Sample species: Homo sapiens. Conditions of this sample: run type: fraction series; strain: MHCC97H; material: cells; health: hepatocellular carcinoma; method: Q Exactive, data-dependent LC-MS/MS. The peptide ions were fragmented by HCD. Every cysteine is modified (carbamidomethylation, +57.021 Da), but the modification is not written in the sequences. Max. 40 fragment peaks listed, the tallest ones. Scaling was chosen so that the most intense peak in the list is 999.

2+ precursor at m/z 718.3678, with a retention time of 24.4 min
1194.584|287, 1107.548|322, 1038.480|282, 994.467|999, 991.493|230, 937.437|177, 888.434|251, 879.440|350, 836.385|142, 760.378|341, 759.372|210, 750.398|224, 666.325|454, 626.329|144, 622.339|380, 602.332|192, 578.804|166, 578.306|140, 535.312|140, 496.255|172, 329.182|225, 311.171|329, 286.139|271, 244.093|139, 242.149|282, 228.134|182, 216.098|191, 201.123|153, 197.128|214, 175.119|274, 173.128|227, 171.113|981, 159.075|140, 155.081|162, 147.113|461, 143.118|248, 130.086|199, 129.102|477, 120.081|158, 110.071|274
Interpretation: LGASLDEQSSSTLK - high, 99%
Theoretical neutral mass: 1434.7202 Da
Precursor mass error: +0.6 ppm
Bond coverage: 9 of 13
From protein: Protein ITPRID2 (ITPRID2, P28290)
Position in protein: 89-102
Marked peaks:
1194.584|287 = y11, 1107.548|322 = y10, 1038.480|282 = unknown, 994.467|999 = y9, 991.493|230 = unknown, 937.437|177 = unknown, 888.434|251 = unknown, 879.440|350 = y8, 836.385|142 = unknown, 760.378|341 = unknown, 759.372|210 = unknown, 750.398|224 = y7, 666.325|454 = unknown, 626.329|144 = unknown, 622.339|380 = y6, 602.332|192 = unknown, 578.804|166 = unknown, 578.306|140 = unknown, 535.312|140 = y5, 496.255|172 = unknown, 329.182|225 = b4, 311.171|329 = b4-18, 286.139|271 = unknown, 244.093|139 = unknown, 242.149|282 = b3, 228.134|182 = unknown, 216.098|191 = QS internal, 201.123|153 = SL internal, 197.128|214 = unknown, 175.119|274 = unknown, 173.128|227 = SL-28 internal, 171.113|981 = b2, 159.075|140 = AS internal, 155.081|162 = unknown, 147.113|461 = y1, 143.118|248 = a2, 130.086|199 = y1-17, 129.102|477 = y1-18, 120.081|158 = unknown, 110.071|274 = unknown